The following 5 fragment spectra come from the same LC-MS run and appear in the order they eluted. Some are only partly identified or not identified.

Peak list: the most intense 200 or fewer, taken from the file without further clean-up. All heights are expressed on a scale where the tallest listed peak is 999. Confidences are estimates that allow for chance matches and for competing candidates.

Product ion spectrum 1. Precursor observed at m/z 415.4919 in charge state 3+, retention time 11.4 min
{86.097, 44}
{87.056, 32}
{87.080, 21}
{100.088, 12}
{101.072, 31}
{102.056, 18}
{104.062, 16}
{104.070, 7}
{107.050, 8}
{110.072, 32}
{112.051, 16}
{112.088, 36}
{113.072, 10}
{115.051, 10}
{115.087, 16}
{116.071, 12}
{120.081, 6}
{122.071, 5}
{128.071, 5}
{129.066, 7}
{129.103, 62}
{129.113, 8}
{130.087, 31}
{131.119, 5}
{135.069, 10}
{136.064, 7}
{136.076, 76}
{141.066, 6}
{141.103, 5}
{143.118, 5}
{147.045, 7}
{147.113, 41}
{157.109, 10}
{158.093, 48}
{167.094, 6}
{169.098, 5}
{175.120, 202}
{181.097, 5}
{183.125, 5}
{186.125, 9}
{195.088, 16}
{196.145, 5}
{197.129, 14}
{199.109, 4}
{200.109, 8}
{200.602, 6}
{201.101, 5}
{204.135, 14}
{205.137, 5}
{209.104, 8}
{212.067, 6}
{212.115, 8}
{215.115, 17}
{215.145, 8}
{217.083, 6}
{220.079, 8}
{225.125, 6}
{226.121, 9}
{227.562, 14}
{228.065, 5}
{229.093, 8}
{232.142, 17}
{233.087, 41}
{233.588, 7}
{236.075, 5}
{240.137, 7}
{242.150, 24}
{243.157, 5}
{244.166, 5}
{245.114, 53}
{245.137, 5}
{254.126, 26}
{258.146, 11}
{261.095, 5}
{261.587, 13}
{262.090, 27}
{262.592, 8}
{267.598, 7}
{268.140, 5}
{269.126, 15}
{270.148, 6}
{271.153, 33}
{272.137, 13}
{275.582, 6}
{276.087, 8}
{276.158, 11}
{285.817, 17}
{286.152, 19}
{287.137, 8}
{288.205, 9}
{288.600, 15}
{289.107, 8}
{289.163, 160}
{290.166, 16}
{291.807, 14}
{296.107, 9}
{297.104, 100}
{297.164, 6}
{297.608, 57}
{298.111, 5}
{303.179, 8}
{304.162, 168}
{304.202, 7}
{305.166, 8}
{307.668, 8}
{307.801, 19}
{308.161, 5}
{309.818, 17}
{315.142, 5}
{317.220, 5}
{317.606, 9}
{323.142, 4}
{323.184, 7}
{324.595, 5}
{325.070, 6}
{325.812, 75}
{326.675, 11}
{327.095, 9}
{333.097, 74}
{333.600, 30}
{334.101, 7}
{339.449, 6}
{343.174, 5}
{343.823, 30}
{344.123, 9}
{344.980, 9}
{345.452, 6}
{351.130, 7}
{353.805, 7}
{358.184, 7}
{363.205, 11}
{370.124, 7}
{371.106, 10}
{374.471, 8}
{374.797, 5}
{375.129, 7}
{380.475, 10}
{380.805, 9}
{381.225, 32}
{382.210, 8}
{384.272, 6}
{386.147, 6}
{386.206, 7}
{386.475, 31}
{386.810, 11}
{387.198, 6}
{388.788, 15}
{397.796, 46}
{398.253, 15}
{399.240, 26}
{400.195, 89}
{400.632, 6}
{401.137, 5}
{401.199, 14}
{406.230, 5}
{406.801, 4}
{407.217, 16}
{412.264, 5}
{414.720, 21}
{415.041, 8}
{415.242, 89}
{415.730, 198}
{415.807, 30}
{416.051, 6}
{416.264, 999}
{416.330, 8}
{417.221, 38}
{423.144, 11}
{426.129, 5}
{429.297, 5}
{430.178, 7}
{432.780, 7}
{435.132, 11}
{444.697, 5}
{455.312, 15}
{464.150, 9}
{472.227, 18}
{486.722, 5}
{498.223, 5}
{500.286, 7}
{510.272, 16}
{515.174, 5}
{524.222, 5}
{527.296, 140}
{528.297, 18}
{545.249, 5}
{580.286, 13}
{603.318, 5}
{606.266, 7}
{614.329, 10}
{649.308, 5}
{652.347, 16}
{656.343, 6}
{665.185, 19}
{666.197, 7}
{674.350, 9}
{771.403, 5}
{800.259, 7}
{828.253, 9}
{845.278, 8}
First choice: NRPEDYQGGR, carrying an iron(III) ion in place of three protons (+52.911 Da) at an undetermined site [90%]
Peak assignments:
- 175.12: y1
- 289.16: y3
- 400.20: y4-NH3
- 136.08: imm(Y)
- 333.10: b5++
- 158.09: y1-NH3
- 417.22: y4
- 112.09: imm(R-NH3)
- 271.15: b2
- 87.06: a1
- 101.07: imm(Q)
- 333.60: b5++ isotope
- 254.13: b2-NH3
- 665.19: b5
- 215.12: y2-NH3
- 232.14: y2
- 290.17: y3 isotope
- 401.20: y4-NH3 isotope
- 580.29: y5
- 272.14: y3-NH3
- 157.11: y1-H2O
- 828.25: b6
- 129.11: imm(R)
- 334.10: b5++ 2nd isotope
- 800.26: a6
- 200.60: y4-NH3++
- 275.58: b4++
- 243.16: a2

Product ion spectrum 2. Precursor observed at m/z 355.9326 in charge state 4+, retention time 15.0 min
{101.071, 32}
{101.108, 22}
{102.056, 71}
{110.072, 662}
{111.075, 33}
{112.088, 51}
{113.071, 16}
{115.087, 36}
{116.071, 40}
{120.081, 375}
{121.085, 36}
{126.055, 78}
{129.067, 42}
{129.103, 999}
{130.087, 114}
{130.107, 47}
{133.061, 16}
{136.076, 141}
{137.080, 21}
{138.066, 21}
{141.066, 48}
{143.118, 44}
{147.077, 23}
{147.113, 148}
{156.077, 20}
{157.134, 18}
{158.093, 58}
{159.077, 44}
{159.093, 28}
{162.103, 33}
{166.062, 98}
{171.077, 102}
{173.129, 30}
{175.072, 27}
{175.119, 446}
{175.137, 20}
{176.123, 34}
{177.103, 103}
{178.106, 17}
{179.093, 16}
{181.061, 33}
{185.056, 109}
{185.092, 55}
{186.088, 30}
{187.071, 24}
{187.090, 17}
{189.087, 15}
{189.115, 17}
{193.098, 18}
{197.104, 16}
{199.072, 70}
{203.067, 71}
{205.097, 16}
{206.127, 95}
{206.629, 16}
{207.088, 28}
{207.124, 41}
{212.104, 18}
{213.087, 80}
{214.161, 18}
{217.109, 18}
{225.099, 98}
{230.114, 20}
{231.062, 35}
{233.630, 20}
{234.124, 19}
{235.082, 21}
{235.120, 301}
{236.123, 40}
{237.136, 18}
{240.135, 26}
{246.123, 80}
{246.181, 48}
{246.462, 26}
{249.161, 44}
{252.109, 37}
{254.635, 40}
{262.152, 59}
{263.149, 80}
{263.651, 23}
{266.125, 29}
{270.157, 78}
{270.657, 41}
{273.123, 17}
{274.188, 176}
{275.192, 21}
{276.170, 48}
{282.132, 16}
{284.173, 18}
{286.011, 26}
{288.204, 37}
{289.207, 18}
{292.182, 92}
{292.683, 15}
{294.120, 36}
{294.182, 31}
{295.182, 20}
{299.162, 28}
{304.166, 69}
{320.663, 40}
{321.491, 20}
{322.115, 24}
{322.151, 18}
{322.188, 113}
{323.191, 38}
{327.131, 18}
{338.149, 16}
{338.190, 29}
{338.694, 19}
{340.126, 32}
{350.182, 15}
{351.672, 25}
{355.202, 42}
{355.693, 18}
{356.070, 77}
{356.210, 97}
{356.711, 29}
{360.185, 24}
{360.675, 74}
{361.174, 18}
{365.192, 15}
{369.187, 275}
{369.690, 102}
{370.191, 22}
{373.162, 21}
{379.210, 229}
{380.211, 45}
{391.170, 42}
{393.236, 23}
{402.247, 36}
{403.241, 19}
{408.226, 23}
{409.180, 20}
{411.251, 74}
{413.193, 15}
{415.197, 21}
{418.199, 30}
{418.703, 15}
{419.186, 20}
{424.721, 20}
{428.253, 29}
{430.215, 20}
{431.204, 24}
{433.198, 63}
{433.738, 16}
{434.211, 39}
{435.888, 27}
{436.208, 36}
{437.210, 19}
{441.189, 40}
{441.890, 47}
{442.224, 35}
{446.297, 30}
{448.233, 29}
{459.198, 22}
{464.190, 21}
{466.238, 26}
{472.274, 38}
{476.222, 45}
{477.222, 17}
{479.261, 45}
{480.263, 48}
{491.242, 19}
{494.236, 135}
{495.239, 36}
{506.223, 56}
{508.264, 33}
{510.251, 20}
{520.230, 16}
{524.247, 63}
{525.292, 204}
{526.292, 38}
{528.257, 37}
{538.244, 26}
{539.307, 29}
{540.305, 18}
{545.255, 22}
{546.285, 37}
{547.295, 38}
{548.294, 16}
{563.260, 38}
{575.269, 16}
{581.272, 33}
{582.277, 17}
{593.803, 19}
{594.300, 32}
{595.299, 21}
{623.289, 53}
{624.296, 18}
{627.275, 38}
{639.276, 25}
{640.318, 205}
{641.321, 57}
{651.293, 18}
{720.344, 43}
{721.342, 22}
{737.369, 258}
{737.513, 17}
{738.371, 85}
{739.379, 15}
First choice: PHSSFKPDNHVR [99%]
Peak assignments:
- 110.07: imm(H)
- 175.12: y1
- 120.08: imm(F)
- 235.12: b2
- 369.19: y6++
- 737.37: y6
- 640.32: y5
- 525.29: y4
- 274.19: y2
- 369.69: y6++ isotope
- 225.10: int HS
- 206.13: y3++
- 738.37: y6 isotope
- 213.09: int PD
- 263.15: y4++
- 411.25: y3
- 360.68: y6-NH3++
- 158.09: y1-NH3
- 641.32: y5 isotope
- 185.09: int PD-CO
- 623.29: y5-NH3
- 112.09: imm(R-NH3)
- 276.17: int FK
- 441.89: y11+++
- 720.34: y6-NH3
- 391.17: b4-H2O
- 207.12: a2
- 320.66: y5++
- 236.12: b2 isotope
- 254.64: y4-NH3++
- 563.26: int PDNHV
- 526.29: y4 isotope
- 252.11: int NH
- 121.09: imm(F) isotope
- 442.22: y11+++ isotope
- 176.12: y1 isotope
- 111.08: imm(H) isotope
- 508.26: y4-NH3
- 207.09: int HS-H2O
- 175.07: int SS
- 246.46: y6+++
- 538.24: b5-H2O
- 351.67: precursor-NH3++++
- 360.19: y6-H2O++
- 147.08: int SS-CO
- 263.65: y4++ isotope
- 393.24: y3-H2O
- 459.20: int HSSF
- 370.19: y6++ 2nd isotope
- 101.11: imm(K)
- 721.34: y6-NH3 isotope
- 275.19: y2 isotope
- 464.19: int PDNH
- 409.18: b4
- 424.72: y7-NH3++
- 593.80: y10++
- 217.11: b2-H2O
- 322.15: b3
- 361.17: y6-NH3++ isotope
- 624.30: y5-NH3 isotope
- 327.13: int PDN
- 237.14: int HV
- 206.63: y3++ isotope
- 205.10: b4++
- 197.10: int HS-CO
- 739.38: y6 2nd isotope

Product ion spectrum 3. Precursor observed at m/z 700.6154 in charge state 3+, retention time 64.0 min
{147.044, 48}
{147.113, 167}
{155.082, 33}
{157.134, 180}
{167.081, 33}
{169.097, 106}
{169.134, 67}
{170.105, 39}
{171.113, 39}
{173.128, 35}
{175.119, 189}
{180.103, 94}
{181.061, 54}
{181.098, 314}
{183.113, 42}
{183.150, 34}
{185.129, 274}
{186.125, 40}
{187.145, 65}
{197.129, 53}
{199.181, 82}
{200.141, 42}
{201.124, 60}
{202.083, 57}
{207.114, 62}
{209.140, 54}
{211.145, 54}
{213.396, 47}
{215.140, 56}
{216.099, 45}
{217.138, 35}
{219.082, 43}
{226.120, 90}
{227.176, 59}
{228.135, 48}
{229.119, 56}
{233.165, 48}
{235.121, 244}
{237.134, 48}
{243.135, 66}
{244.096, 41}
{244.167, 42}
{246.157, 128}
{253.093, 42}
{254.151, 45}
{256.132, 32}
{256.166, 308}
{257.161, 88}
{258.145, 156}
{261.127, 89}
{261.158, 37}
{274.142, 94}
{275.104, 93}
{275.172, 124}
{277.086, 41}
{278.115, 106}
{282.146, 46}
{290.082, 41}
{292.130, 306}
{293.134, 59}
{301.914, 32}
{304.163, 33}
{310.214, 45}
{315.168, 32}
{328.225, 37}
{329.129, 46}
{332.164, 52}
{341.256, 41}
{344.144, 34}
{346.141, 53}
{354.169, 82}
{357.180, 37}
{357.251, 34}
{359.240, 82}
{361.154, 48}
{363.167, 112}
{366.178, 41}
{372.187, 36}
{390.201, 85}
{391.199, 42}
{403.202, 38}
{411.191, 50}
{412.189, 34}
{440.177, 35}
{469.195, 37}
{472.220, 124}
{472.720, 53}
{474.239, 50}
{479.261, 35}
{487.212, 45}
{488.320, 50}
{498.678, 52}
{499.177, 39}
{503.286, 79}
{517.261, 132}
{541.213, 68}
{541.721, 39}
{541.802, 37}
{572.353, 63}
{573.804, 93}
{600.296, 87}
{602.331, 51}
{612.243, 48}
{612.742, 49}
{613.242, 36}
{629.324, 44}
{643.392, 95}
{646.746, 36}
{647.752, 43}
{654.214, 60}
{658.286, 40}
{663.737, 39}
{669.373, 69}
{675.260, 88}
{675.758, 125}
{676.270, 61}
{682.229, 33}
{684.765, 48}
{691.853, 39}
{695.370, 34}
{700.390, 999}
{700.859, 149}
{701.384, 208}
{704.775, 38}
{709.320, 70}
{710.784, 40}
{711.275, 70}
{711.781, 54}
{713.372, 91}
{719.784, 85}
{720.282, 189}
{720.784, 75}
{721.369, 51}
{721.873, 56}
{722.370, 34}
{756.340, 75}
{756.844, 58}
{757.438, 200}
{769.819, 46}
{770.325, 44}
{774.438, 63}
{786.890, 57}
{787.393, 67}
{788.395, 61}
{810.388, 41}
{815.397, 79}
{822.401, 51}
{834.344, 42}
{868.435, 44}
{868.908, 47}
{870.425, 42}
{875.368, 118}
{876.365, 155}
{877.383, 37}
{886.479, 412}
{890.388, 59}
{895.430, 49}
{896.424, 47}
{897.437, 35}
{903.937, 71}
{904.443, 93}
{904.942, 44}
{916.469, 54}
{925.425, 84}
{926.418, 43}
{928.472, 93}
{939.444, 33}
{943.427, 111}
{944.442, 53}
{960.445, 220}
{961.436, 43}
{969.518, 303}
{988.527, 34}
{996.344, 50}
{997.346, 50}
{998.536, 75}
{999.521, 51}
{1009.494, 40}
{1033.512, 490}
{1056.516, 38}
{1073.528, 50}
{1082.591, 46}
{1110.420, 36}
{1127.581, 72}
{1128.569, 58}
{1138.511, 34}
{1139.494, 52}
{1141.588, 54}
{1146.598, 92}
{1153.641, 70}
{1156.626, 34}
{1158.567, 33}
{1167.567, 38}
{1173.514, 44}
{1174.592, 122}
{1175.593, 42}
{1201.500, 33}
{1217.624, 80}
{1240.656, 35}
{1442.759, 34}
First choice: HPHDIIDDINSGAVEC(cam)PAS + an iron(III) ion in place of three protons (+52.911 Da) (site open) [40%]; or something unlisted [60%]
Peak assignments:
- 235.12: b2
- 675.76: b12-NH3++
- 274.14: y3
- 713.37: b6
- 675.26: b12-H2O++
- 600.30: b5
- 719.78: b13++
- 354.17: b3-H2O
- 711.28: b13-NH3++
- 711.78: b13-NH3++ isotope
- 498.68: b8++
- 997.35: b8 isotope
- 996.34: b8
- 612.74: b10++ isotope
- 612.24: b10++
- 487.21: b4
- 710.78: b13-H2O++
- 499.18: b8++ isotope
- 469.20: b4-H2O
- 877.38: y9
- 372.19: b3
- 646.75: b11-H2O++
- 613.24: b10++ 2nd isotope
- 695.37: b6-H2O
- 256.13: y3-H2O

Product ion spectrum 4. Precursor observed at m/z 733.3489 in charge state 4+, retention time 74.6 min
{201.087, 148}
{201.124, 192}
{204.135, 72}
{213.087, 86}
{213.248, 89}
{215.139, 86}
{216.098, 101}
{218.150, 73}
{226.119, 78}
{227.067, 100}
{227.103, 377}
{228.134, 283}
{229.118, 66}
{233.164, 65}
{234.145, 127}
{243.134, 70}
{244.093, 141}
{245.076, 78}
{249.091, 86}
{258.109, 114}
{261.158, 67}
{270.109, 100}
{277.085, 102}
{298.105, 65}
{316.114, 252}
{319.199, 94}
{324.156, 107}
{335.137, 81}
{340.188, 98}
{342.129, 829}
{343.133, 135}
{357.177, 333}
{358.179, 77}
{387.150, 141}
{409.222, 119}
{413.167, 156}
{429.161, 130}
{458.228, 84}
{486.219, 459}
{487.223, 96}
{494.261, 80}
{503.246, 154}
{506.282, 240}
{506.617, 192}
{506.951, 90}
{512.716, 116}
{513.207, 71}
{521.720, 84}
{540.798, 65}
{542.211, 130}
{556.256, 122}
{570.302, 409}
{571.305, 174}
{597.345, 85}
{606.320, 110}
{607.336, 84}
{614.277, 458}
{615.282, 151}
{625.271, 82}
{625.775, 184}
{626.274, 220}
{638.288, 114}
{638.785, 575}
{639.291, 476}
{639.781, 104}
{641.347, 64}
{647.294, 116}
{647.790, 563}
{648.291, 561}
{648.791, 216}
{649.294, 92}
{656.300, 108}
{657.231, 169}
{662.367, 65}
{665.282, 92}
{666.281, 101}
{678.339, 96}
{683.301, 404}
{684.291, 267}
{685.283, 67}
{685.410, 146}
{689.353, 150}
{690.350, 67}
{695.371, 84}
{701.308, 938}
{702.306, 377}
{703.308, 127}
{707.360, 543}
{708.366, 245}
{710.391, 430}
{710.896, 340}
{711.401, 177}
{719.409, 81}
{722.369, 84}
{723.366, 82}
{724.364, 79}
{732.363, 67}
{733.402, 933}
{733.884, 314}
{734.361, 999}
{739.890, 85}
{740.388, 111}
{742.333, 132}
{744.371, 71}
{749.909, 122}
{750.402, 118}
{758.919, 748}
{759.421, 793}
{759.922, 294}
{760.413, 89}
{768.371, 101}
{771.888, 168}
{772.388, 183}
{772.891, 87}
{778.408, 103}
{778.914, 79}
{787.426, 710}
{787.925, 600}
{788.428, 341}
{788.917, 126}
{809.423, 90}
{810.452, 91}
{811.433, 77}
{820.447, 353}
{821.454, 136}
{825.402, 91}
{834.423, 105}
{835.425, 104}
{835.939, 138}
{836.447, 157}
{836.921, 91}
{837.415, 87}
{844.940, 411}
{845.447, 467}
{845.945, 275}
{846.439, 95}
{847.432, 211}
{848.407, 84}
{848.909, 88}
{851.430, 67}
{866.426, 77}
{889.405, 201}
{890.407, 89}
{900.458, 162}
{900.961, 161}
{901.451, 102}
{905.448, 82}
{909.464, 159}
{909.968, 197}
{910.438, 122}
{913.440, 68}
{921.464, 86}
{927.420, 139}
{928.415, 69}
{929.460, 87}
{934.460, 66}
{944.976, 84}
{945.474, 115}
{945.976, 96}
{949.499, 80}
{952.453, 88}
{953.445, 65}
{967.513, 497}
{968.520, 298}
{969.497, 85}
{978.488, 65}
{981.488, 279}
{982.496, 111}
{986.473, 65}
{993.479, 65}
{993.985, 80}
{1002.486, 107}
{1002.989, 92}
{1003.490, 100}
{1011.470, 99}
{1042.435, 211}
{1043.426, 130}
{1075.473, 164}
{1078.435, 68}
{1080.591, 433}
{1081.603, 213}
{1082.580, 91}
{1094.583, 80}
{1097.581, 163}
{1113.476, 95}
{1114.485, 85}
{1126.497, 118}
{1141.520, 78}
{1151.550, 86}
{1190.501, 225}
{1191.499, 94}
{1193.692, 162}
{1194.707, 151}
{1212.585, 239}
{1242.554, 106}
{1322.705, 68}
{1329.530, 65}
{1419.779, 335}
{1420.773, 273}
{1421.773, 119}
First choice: (cam)-IGEEQSPEDAEDGPPELLFIHGGHTAK [75%]; or something unlisted [25%]
Peak assignments:
- 701.31: b6
- 342.13: int PED
- 759.42: y14++ isotope
- 758.92: y14++
- 787.43: y15++
- 787.93: y15++ isotope
- 707.36: y7
- 967.51: y9
- 845.45: y16++ isotope
- 486.22: b4
- 614.28: b5
- 1080.59: y10
- 710.39: y13++
- 844.94: y16++
- 570.30: y6
- 683.30: b6-H2O
- 227.10: int PE
- 702.31: b6 isotope
- 820.45: y8
- 788.43: y15++ 2nd isotope
- 710.90: y13++ isotope
- 1419.78: y13
- 357.18: b3
- 968.52: y9 isotope
- 759.92: y14++ 2nd isotope
- 228.13: b2
- 845.95: y16++ 2nd isotope
- 1420.77: y13 isotope
- 684.29: b6-NH3
- 316.11: int GEE
- 708.37: y7 isotope
- 506.28: y14+++
- 1081.60: y10 isotope
- 1042.44: b9
- 909.97: y17++ isotope
- 506.62: y14+++ isotope
- 201.12: y2-NH3
- 711.40: y13++ 2nd isotope
- 571.31: y6 isotope
- 900.46: y17-H2O++
- 1193.69: y11
- 900.96: y17-H2O++ isotope
- 909.46: y17++
- 836.45: y16-H2O++ isotope
- 413.17: int PEDA
- 615.28: b5 isotope
- 689.35: y7-H2O
- 201.09: int AE
- 387.15: int EEQ
- 927.42: b8
- 835.94: y16-H2O++
- 821.45: y8 isotope
- 343.13: int PED isotope
- 542.21: int PEDAE
- 429.16: int SPED
- 703.31: b6 2nd isotope
- 749.91: y14-H2O++
- 1421.77: y13 2nd isotope
- 945.47: y18++ isotope
- 258.11: int EQ
- 324.16: int PPE
- 1002.49: y19++
- 216.10: int QS
- 227.07: int ED-H2O
- 1003.49: y19++ 2nd isotope
- 270.11: int DGP
- 340.19: int PEL
- 487.22: b4 isotope
- 945.98: y18++ 2nd isotope
- 1113.48: b10
- 319.20: y3
- 1002.99: y19++ isotope
- 506.95: y14+++ 2nd isotope
- 215.14: int EL-CO
- 597.35: y11++
- 1114.49: b10 isotope
- 458.23: a4
- 944.98: y18++
- 949.50: y9-H2O
- 993.99: y19-H2O++ isotope
- 245.08: int ED
- 358.18: b3 isotope
- 218.15: y2
- 243.13: int EL
- 928.42: b8 isotope
- 1322.71: y12
- 261.16: int LF
- 540.80: y10++
- 233.16: int LF-CO
- 298.11: int GEE-H2O
- 993.48: y19-H2O++

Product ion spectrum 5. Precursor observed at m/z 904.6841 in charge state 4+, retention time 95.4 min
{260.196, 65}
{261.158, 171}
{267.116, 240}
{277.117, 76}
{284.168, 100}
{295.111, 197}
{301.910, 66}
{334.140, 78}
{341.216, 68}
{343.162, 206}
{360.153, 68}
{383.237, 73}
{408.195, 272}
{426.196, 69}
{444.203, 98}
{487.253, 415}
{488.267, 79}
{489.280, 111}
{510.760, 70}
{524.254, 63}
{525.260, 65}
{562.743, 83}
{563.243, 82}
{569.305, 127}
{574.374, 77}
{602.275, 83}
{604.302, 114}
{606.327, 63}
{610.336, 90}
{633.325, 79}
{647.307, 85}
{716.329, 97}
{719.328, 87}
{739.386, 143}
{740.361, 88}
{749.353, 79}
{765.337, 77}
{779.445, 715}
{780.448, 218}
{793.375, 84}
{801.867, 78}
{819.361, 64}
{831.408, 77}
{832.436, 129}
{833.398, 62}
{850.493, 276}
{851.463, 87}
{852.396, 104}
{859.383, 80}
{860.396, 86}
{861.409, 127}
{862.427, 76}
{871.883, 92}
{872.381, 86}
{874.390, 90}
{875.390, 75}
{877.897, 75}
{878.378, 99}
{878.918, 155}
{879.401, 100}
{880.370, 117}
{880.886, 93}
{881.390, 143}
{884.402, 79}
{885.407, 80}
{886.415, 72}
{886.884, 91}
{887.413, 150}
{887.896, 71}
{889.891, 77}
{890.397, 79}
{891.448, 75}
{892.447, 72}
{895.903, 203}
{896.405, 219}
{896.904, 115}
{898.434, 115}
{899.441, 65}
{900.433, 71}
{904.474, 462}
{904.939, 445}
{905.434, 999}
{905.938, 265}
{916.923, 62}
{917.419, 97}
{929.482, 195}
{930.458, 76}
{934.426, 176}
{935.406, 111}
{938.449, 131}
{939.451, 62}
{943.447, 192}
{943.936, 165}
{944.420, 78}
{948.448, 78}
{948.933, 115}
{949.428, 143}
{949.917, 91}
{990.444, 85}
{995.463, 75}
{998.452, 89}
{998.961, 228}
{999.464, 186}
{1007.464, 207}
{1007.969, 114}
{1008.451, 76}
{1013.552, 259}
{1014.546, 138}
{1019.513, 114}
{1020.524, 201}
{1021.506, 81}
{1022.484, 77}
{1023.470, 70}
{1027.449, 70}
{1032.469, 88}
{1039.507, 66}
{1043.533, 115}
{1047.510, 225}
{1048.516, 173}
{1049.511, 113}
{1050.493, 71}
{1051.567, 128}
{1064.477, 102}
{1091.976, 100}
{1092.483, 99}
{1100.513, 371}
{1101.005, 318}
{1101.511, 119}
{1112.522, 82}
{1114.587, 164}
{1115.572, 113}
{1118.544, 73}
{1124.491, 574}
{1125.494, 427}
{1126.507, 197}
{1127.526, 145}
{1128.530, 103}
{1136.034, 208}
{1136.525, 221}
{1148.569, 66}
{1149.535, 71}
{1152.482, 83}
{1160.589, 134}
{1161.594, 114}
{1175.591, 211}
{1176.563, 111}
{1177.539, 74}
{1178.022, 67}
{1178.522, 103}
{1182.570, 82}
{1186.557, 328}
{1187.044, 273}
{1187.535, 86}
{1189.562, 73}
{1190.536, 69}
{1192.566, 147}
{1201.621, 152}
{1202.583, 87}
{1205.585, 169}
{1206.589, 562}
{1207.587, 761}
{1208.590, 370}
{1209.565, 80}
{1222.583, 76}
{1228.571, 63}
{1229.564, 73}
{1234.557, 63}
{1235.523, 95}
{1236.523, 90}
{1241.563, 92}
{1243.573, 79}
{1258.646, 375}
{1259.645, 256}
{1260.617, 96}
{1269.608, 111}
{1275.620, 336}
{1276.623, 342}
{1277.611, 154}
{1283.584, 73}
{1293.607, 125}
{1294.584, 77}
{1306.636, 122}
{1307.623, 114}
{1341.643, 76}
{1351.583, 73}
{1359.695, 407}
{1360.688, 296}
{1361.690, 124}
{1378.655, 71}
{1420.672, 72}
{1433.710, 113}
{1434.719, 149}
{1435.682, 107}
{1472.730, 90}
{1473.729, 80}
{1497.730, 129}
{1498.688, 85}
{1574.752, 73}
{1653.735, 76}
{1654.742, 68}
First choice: YC(cam)VRPNSGIIDPGSTVTVSVM(ox)LQPFDYDPNEK isolated at M+1 [85%]; or something unlisted [15%]
Peak assignments:
- 1124.49: y9
- 1125.49: y9 isotope
- 487.25: y4
- 1276.62: b11 isotope
- 1275.62: b11
- 1047.51: b9
- 1020.52: a9 isotope
- 934.43: b8
- 1048.52: b9 isotope
- 1205.59: precursor+++
- 1160.59: b10
- 880.37: y7
- 1019.51: a9
- 1161.59: b10 isotope
- 1049.51: b9 2nd isotope
- 1235.52: y10-NH3
- 1236.52: y10-NH3 isotope
- 602.28: y5
- 562.74: y9++
- 563.24: y9++ isotope
- 859.38: b7-H2O
- 765.34: y6
- 1027.45: y8
- 524.25: b9++

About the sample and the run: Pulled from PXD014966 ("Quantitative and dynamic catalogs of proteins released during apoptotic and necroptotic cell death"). Sample organism: Homo sapiens. Recorded for this sample: time: 7 h; method: label-free. Digest: trypsin. Fragmentation = HCD.